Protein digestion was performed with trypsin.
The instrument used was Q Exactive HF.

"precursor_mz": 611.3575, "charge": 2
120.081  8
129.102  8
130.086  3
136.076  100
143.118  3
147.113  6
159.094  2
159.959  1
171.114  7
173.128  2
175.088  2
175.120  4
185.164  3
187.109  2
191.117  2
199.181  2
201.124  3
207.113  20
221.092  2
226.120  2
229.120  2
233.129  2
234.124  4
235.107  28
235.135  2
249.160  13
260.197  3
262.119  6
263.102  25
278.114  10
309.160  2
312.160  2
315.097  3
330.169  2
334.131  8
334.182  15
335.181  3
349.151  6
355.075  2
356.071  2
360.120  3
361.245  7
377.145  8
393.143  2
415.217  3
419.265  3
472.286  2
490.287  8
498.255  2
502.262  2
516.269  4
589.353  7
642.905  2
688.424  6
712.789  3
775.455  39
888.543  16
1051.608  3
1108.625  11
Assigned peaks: none
Call: not identified